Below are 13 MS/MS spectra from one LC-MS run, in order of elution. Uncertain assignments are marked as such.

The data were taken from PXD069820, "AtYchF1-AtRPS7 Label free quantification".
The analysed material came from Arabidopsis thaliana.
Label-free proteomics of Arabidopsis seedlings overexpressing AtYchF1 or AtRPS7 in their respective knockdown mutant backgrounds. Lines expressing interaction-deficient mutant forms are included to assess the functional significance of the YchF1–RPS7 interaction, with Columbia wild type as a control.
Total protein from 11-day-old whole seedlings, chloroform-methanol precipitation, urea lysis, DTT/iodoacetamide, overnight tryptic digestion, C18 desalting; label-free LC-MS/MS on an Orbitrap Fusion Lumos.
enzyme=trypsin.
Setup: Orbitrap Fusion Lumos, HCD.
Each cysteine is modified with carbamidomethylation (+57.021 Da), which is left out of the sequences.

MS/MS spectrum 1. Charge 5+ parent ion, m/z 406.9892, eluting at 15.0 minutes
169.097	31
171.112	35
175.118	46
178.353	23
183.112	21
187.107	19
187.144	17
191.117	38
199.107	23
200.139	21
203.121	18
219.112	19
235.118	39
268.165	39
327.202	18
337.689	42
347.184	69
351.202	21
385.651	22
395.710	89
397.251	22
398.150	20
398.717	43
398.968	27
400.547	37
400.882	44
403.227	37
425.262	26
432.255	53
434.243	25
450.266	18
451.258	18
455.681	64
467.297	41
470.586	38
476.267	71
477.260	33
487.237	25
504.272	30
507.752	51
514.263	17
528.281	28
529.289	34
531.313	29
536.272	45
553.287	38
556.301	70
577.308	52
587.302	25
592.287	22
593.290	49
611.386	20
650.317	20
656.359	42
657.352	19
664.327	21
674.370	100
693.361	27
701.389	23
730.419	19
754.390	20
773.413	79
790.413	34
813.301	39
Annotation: no assignments
Ranking: no peptide assigned

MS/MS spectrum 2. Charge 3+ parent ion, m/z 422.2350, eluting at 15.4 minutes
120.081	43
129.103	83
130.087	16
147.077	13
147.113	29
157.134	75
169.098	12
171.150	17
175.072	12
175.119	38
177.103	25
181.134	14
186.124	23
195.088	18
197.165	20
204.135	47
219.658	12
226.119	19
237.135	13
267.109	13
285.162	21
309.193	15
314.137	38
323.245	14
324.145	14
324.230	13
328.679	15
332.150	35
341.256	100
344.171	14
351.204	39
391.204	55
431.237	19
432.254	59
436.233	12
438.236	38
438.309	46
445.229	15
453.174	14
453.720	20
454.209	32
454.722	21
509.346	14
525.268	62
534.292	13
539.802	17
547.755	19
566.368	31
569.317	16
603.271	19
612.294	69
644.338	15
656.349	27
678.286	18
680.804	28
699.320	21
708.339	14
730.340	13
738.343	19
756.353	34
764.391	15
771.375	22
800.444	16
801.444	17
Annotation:
147.113	y1
204.135	y2
351.204	y3
438.236	y4
525.268	y5
612.294	y6
756.353	y8
341.256	b3
438.309	b4
219.658	b4²⁺
509.346	b5
566.368	b6
129.103	y1-H2O
130.087	y1-NH3
186.124	y2-H2O
738.343	y8-H2O
453.720	y10-H2O²⁺
454.209	y10-NH3²⁺
323.245	b3-H2O
324.230	b3-NH3
147.077	internal-SS-CO
169.098	internal-PA
175.072	internal-SS
226.119	internal-PAG
120.081	Imm-F
Ranking:
1) KVIPAGSSSSFGK (0.99)
Bonds covered: 10 of 12

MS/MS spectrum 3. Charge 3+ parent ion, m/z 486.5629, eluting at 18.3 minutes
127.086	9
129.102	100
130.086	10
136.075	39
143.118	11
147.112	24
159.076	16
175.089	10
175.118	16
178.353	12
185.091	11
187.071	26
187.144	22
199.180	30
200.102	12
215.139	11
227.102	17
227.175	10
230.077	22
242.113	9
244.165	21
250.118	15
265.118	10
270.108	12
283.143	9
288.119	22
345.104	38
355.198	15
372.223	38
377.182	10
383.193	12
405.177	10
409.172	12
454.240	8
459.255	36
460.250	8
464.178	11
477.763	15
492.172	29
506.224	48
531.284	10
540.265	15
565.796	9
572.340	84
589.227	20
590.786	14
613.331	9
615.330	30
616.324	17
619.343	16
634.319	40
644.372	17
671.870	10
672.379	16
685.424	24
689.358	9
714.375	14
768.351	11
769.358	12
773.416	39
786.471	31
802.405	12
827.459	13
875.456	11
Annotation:
147.112	y1
619.343	y5
460.250	y8²⁺
540.265	y9²⁺
590.786	y10²⁺
129.102	y1-H2O
130.086	y1-NH3
250.118	a2
136.075	Imm-Y
Ranking:
1) NYTCDGKPEVFK (0.85)
Bonds covered: 5 of 11

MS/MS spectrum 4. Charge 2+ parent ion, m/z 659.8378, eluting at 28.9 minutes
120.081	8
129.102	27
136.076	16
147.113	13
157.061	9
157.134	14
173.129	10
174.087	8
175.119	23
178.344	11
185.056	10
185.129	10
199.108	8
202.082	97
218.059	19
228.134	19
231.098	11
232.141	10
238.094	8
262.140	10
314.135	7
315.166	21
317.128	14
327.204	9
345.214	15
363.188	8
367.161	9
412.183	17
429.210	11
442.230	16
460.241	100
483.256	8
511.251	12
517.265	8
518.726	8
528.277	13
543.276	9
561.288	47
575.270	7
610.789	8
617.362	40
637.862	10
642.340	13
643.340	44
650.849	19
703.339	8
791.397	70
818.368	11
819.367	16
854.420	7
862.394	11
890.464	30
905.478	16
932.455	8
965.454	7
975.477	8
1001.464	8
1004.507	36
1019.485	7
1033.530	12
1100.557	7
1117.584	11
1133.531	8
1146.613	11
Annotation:
147.113	y1
262.140	y2
363.188	y3
460.241	y4
561.288	y5
791.397	y7
890.464	y8
1004.507	y9
1117.584	y10
202.082	b2
315.166	b3
429.210	b4
528.277	b5
129.102	y1-H2O
442.230	y4-H2O
543.276	y5-H2O
642.340	y6-H2O
1100.557	y10-NH3
185.056	b2-NH3
412.183	b4-NH3
511.251	b5-NH3
174.087	a2
199.108	internal-TP
228.134	internal-NL
314.135	internal-PTD
327.204	internal-LNV
Ranking:
1) SNLNVMVTPTDK (0.99)
Bonds covered: 9 of 11

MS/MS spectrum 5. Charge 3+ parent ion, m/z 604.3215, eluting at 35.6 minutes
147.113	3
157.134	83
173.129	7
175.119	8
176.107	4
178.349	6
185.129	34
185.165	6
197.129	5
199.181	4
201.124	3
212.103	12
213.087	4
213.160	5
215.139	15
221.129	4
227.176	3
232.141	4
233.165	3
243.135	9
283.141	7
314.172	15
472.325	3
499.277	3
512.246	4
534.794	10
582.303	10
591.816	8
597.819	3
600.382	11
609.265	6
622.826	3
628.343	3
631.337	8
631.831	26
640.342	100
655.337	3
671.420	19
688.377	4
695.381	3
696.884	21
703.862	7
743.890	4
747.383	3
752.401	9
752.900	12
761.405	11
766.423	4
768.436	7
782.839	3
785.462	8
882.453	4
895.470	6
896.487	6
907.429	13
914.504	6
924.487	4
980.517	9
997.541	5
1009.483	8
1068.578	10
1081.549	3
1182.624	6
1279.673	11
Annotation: no assignments
Ranking: unknown

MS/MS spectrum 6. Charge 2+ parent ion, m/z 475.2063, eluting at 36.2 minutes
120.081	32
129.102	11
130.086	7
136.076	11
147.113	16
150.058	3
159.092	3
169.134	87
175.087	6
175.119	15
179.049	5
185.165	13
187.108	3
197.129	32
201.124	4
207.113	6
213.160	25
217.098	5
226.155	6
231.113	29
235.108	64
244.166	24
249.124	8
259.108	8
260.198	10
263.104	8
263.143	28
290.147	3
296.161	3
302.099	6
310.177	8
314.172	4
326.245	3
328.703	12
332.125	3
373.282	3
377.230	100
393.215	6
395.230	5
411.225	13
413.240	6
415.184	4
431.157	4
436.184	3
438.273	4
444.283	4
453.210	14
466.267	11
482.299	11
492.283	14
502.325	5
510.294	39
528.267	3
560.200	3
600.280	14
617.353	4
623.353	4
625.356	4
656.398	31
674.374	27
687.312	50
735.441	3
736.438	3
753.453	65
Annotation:
175.119	y1
290.147	y2
453.210	y3
600.280	y4
687.312	y5
263.104	b2
436.184	y3-NH3
332.125	b3-H2O
235.108	a2
120.081	Imm-F
136.076	Imm-Y
Ranking:
1) DFSFYDR (0.85)
Bonds covered: 5 of 6

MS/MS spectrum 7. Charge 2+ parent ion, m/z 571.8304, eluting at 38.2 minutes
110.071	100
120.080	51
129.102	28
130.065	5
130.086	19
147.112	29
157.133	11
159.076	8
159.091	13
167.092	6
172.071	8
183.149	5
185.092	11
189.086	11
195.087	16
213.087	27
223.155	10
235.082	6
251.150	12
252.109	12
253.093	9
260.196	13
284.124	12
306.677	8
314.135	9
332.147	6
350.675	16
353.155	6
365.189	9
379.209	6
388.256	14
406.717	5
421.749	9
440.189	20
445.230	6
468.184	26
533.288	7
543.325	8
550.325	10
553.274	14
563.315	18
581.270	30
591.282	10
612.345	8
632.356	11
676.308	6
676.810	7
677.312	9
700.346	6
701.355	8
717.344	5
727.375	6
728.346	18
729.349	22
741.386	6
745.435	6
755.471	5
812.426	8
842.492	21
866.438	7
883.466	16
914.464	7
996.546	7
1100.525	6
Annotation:
147.112	y1
260.196	y2
741.386	b6
812.426	b7
406.717	b7²⁺
883.466	b8
996.546	b9
129.102	y1-H2O
130.086	y1-NH3
866.438	b8-NH3
563.315	precursor-NH3²⁺
Ranking:
1) [+43.0058]-RVEAEIAALK (0.25)

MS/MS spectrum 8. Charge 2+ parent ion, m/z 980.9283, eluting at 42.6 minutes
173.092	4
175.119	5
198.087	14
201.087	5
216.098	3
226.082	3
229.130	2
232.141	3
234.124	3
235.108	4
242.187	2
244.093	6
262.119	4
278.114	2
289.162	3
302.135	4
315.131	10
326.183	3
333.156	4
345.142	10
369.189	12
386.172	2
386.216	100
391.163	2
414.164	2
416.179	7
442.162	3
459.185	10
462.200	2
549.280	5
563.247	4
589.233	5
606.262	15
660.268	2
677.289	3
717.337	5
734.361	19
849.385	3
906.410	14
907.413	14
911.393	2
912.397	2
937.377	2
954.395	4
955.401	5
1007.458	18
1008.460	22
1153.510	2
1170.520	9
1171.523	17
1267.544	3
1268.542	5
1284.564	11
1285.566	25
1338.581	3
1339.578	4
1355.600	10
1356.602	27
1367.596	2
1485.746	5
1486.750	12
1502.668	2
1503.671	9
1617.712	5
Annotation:
175.119	y1
232.141	y2
289.162	y3
386.216	y4
549.280	y5
734.361	y7
849.385	y8
906.410	y9
1007.458	y10
1170.520	y11
1284.564	y12
1355.600	y13
1502.668	y14
216.098	b2
345.142	b3
459.185	b4
677.289	b6
954.395	b8
369.189	y4-NH3
717.337	y7-NH3
1267.544	y12-NH3
1338.581	y13-NH3
198.087	b2-H2O
442.162	b4-NH3
660.268	b6-NH3
937.377	b8-NH3
173.092	internal-AE-CO
201.087	internal-AE
226.082	internal-EN-H2O
234.124	internal-NF-CO
244.093	internal-EN
262.119	internal-NF
278.114	internal-NY
315.131	internal-AEN
333.156	internal-NFA
391.163	internal-ENF
462.200	internal-AENF
907.413	y9 13C
1008.460	y10 13C
1268.542	y12-NH3 13C
1339.578	y13-NH3 13C
Ranking:
1) [+43.0058]-TAENFANYTGDQGYPGGR (0.80)

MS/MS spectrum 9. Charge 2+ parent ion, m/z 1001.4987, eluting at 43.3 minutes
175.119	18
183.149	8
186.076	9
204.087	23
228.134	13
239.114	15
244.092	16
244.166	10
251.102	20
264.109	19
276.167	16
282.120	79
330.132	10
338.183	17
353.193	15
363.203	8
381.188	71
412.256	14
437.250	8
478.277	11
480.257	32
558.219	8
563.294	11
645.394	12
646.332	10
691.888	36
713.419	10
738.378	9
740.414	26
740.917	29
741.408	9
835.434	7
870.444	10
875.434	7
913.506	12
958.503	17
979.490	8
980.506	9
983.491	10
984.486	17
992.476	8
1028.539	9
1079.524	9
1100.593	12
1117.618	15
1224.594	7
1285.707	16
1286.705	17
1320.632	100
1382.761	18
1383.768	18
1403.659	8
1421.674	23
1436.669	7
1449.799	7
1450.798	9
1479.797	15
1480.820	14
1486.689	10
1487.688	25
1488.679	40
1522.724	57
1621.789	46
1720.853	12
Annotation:
175.119	y1
478.277	y4
875.434	y9
1079.524	y11
1320.632	y14
1421.674	y15
1522.724	y16
1621.789	y17
1720.853	y18
282.120	b2
381.188	b3
480.257	b4
646.332	y6-H2O
1403.659	y15-H2O
264.109	b2-H2O
563.294	b5-H2O
353.193	a3
992.476	precursor-H2O²⁺
244.092	internal-GGE
437.250	internal-HVVT
Ranking:
1) [+43.0058]-THVVTTPGSGFGPGGEGFVR (0.35)

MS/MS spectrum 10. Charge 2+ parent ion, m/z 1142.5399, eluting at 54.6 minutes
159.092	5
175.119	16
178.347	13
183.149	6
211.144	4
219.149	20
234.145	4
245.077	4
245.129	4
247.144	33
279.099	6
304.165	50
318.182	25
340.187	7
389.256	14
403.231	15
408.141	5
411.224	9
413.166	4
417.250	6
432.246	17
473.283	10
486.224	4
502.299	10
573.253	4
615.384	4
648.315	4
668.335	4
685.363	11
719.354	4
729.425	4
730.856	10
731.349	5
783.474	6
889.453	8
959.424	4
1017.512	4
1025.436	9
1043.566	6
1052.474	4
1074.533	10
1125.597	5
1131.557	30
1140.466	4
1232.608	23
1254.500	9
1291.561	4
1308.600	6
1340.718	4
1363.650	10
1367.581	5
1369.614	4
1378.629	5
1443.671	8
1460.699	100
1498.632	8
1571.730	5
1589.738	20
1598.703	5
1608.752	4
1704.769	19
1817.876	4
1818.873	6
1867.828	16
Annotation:
175.119	y1
403.231	y3
502.299	y4
615.384	y5
729.425	y6
889.453	y7
1017.512	y8
1074.533	y9
1131.557	y10
1232.608	y11
1363.650	y12
1460.699	y13
730.856	y13²⁺
1589.738	y14
1704.769	y15
1867.828	y16
247.144	b2
304.165	b3
417.250	b4
1052.474	b9
1443.671	y13-NH3
1571.730	y14-H2O
219.149	a2
389.256	a4
245.077	internal-DE
279.099	internal-YD
318.182	internal-FGI
408.141	internal-YDE
Ranking:
1) VFGIYDEPMTGGQCNLVVER (0.99)
Bonds covered: 17 of 19

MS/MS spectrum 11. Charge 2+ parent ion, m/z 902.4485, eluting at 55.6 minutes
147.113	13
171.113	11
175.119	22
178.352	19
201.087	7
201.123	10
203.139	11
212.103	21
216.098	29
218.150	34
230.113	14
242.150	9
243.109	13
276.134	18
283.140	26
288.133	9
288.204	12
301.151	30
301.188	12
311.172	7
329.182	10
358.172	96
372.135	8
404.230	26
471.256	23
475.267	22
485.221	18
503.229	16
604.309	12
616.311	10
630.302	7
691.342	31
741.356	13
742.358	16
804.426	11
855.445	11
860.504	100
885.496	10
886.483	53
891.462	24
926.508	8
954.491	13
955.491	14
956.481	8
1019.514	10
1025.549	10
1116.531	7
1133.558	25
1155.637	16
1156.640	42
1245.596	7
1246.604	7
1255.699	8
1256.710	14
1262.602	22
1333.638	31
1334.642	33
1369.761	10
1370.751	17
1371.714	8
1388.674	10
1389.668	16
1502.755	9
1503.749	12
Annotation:
147.113	y1
218.150	y2
404.230	y3
475.267	y4
604.309	y5
691.342	y6
804.426	y7
891.462	y8
1019.514	y9
1133.558	y10
1262.602	y11
1333.638	y12
1503.749	y14
230.113	b2
301.151	b3
358.172	b4
471.256	b5
201.123	y2-NH3
1116.531	y10-NH3
212.103	b2-H2O
283.140	b3-H2O
171.113	internal-GL
201.087	internal-AE
216.098	internal-QS
242.150	internal-AGL
243.109	internal-NQ
311.172	internal-QSL-H2O
329.182	internal-QSL
1334.642	y12 13C
Ranking:
1) [+43.0058]-VSAGLAENQSLSEAWAK (0.90)
Bonds covered: 15 of 16

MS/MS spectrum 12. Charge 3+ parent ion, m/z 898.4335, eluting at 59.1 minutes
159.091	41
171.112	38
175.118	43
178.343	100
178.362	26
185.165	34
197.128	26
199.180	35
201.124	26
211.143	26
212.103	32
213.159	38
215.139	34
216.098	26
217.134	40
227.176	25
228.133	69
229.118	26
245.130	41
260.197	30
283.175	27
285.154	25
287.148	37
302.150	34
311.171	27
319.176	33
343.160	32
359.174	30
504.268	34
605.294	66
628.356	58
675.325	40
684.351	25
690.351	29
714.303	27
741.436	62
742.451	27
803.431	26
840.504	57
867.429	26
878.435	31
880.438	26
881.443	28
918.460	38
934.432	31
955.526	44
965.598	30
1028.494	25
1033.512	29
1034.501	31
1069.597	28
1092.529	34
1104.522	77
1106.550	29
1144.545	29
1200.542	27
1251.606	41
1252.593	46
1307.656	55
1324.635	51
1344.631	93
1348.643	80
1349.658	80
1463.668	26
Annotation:
260.197	y2
504.268	y4
690.351	y5
803.431	y6
918.460	y7
1104.522	y9
1251.606	y10
1348.643	y11
1463.668	y12
628.356	b5
741.436	b6
840.504	b7
955.526	b8
1069.597	b9
1344.631	b11
287.148	b2-NH3
302.150	internal-PFG
159.091	Imm-W
1349.658	y11 13C
Ranking:
1) FRPNILVDNCDPFGEDLWDEIK via the M+1 peak (0.99)
Bonds covered: 14 of 21

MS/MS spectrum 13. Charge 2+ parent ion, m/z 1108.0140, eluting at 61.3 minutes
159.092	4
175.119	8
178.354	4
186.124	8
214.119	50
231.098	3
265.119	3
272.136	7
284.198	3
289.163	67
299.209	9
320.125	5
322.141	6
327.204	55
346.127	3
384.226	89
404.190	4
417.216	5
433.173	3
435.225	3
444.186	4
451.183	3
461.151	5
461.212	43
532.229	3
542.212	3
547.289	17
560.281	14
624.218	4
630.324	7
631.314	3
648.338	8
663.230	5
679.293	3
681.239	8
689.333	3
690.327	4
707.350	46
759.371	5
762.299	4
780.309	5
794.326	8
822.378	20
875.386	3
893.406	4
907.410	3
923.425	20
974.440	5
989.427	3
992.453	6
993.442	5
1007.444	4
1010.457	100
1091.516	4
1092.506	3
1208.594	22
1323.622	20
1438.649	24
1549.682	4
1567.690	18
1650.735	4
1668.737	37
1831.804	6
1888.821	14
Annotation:
175.119	y1
289.163	y2
404.190	y3
461.212	y4
560.281	y5
707.350	y6
822.378	y7
923.425	y8
1010.457	y9
1208.594	y11
1323.622	y12
1438.649	y13
1567.690	y14
1668.737	y15
1831.804	y16
1888.821	y17
214.119	b2
327.204	b3
384.226	b4
547.289	b5
648.338	b6
1007.444	b9
272.136	y2-NH3
444.186	y4-NH3
689.333	y6-H2O
690.327	y6-NH3
992.453	y9-H2O
1091.516	y10-H2O
1092.506	y10-NH3
1549.682	y14-H2O
1650.735	y15-H2O
630.324	b6-H2O
759.371	b7-H2O
989.427	b9-H2O
186.124	a2
299.209	a3
231.098	internal-TE
265.119	internal-YT
284.198	internal-ILG
322.141	internal-GYT
346.127	internal-TED
435.225	internal-LGYT
451.183	internal-GYTE
461.151	internal-TEDD
Ranking:
1) [+43.0058]-GILGYTEDDVVSTDFVGDNR (0.90)
Bonds covered: 17 of 19